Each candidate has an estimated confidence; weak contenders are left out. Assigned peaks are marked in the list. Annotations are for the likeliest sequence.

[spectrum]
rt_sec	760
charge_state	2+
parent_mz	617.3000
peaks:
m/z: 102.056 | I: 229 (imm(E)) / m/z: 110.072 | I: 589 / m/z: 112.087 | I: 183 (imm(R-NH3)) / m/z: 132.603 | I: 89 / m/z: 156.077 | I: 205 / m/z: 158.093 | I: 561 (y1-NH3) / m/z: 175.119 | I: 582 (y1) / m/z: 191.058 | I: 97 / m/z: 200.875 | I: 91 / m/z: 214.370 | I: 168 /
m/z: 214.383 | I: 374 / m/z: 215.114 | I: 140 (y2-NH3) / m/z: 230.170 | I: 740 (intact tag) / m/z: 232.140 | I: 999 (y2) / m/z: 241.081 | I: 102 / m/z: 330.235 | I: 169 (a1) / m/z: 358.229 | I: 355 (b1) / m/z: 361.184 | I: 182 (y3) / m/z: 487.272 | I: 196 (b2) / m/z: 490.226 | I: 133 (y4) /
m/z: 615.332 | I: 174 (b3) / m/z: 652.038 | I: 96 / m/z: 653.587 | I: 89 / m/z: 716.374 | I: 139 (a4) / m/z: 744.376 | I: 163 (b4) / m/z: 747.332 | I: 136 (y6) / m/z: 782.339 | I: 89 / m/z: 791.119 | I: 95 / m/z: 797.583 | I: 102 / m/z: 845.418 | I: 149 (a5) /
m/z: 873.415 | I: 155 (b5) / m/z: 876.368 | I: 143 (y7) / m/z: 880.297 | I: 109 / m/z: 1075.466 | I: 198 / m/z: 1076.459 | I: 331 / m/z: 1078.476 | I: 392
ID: [+229.1629]-QEQEEEGR (99%)
Monoisotopic mass: 1232.5836 Da; Precursor mass error: +1.5 ppm; Bond coverage: 7 of 7; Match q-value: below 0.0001; Neutral mass: 1232.585 Da; Residues the ladder does not order: none

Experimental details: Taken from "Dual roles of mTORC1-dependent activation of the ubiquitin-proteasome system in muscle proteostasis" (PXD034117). Sample organism: Mus musculus. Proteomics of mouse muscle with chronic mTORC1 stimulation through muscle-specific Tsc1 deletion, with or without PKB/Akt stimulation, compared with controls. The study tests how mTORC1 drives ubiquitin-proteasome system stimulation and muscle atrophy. Conditions of this sample: material: skeletal muscle. For digestion, trypsin was used. Instrument used: Q Exactive HF.